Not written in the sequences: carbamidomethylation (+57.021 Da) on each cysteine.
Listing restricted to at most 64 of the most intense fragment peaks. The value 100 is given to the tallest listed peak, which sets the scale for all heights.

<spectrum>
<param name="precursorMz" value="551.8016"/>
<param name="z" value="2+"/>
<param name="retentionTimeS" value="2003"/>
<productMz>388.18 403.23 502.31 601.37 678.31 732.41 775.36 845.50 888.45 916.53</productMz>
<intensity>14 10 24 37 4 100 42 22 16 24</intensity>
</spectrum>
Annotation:
y_3 403.23
y_4 502.31
y_5 601.37
y_6 732.41
y_7 845.50
y_8 916.53
Match: GEAIMVVIDR (prob. 0.99)
Modified residues: none
Formula: C47H83N13O15S
Monoisotopic mass: 1101.5852 Da
Error: +3.1 ppm
Intensity explained: 74%
Bonds covered: 6 of 9
Measured neutral mass: 1101.589 Da

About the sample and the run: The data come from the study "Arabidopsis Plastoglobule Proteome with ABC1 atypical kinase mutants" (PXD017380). Organism of origin: Arabidopsis thaliana. The sample: strain: Col-0; time: 2.5 weeks growth; medium: soil, 16 hour photoperiod. Proteins were digested with trypsin. MS used: Q Exactive.